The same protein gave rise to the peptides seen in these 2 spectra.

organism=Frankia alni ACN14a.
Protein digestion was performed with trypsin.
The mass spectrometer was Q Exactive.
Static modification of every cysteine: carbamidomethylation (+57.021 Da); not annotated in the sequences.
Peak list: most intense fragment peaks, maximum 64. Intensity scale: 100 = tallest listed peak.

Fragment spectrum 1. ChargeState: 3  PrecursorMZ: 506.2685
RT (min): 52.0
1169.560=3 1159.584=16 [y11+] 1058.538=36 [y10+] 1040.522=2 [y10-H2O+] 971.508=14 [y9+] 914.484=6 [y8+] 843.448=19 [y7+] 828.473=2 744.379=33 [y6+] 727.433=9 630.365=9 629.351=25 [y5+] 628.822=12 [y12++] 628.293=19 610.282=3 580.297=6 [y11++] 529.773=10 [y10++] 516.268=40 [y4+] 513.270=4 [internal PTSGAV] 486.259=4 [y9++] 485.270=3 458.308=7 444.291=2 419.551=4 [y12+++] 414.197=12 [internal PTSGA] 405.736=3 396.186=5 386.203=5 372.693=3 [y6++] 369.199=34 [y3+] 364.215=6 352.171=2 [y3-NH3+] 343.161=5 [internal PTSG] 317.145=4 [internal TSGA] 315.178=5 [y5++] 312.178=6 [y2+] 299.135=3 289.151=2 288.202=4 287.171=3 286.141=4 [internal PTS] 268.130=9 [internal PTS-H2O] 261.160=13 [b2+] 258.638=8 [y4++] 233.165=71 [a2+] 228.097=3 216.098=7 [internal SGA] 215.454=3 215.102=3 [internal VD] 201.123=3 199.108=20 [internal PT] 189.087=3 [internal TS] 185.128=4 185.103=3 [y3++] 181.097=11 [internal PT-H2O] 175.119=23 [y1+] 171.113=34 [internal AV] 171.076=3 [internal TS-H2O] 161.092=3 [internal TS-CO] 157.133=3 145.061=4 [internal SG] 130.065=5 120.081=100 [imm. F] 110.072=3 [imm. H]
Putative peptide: LFPTSGAVDLFGHR
Certainty: 0.99

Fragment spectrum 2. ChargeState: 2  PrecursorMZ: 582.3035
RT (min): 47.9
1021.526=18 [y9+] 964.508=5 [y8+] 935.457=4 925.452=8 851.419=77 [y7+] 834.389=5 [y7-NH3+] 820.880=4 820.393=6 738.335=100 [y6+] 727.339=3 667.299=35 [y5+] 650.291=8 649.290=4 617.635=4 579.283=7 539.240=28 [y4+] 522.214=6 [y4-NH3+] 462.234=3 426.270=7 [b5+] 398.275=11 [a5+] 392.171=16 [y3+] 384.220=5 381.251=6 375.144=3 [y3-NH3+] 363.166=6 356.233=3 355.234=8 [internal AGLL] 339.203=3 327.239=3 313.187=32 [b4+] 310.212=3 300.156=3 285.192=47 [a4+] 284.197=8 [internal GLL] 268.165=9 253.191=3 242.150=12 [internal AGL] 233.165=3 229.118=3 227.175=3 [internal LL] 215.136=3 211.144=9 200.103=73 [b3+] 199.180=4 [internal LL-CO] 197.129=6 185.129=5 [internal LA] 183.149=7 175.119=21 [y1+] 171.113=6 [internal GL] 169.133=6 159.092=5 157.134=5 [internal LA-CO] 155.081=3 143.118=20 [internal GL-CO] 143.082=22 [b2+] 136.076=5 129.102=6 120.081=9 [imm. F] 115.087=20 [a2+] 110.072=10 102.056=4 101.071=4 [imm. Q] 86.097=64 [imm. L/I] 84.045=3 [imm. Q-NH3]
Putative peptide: AAGLLAQFGCR
Certainty: 0.99

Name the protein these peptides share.
ABC transporter ATP-binding protein (FRAAL5692, Q0RDZ2).

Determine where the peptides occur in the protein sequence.
LFPTSGAVDLFGHR (76-89), AAGLLAQFGCR (146-156).

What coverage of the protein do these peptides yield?
Sequence coverage is 8% (25 of 295 residues).